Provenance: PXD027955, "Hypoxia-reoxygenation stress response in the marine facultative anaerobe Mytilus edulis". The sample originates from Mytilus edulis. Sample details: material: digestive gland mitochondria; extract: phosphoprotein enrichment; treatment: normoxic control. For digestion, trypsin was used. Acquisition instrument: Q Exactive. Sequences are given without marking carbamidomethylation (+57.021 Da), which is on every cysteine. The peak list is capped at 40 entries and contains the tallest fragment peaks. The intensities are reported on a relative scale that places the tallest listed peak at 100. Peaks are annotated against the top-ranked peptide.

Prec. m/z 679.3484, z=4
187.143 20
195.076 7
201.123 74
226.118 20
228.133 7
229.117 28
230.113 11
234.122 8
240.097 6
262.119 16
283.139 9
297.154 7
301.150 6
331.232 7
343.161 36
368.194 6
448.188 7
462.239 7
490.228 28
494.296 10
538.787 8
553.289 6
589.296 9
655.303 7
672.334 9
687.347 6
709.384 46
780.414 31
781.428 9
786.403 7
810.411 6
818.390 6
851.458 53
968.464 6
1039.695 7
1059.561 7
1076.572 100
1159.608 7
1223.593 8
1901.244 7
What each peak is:
ion	m/z
y11+	1076.572
a2+	201.123
y9+	851.458
y7+	709.384
b3+	343.161
y8+	780.414
b2+	229.117
b4+	490.228
internal PQ	226.118
internal NF	262.119
internal TQ	230.113
y4+	494.296
b6-H2O+	672.334
internal ATQ-H2O	283.139
b5+	589.296
internal NF-CO	234.122
y11++	538.787
y12+	1223.593
internal LN	228.133
internal PQA	297.154
y3+	331.232
b7-NH3+	786.403
y12-CH4SO+	1159.608
y16-NH3++	810.411
internal PQAA	368.194
internal ATQ	301.150
Putative IDs:
1. DLNFVTISSTLATQM(ox)PQAAGSAYALK: 90%
Modifications: oxidation on M15
Elemental formula: C119H192N30O40S
Monoisotopic mass: 2713.3633 Da
Error: +0.4 ppm
Matched intensity: 84%
Backbone bonds with an ion: 11 of 25
Measured neutral mass: 2713.364 Da